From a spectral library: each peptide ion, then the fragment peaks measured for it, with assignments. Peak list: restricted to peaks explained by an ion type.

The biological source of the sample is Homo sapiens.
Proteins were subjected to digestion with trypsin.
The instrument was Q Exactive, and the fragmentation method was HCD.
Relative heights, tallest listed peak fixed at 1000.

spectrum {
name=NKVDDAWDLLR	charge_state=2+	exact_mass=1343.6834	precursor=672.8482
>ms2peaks
175.119|179 <y1>
225.134|71 <b2-H2O>
226.118|333 <b2-NH3>
243.145|249 <b2>
271.175|21 <y2-NH3>
288.202|66 <y2>
324.203|82 <b3-H2O>
325.187|71 <b3-NH3>
342.213|235 <b3>
401.286|215 <y3>
440.212|22 <b4-NH3>
457.239|44 <b4>
516.313|118 <y4>
555.240|17 <b5-NH3>
572.265|27 <b5>
615.826|106 <y10^2+>
664.334|114 <p-NH3^2+>
702.391|129 <y5>
773.428|343 <y6>
888.455|298 <y7>
985.475|25 <y8-H2O>
986.461|20 <y8-NH3>
1003.481|1000 <y8>
1084.533|19 <y9-H2O>
1102.549|951 <y9>
}
P(correct): 99%

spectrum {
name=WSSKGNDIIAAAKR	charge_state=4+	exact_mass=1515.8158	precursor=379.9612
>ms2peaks
115.087|54 <internal-AA-CO>
143.081|33 <internal-AA>
159.091|648 <immonium W>
175.119|307 <y1>
185.128|32 <internal-IA>
187.629|52 <y3^2+>
200.139|33 <internal-AK>
201.123|79 <internal-DI-CO>
223.148|112 <y4^2+>
229.118|27 <internal-DI>
258.666|108 <y5^2+>
286.187|49 <y2-NH3>
287.098|46 <internal-GND>
303.214|124 <y2>
315.208|104 <y6^2+>
357.223|42 <y3-NH3>
374.251|291 <y3>
375.704|56 <p-NH3^4+>
415.193|31 <internal-KGND>
436.200|46 <b8-NH3^2+>
445.287|535 <y4>
499.298|53 <y5-NH3>
516.324|1000 <y5>
578.844|32 <y11^2+>
629.408|343 <y6>
643.282|31 <b6-NH3>
758.310|115 <b7-NH3>
871.392|56 <b8-NH3>
}
P(correct): 99%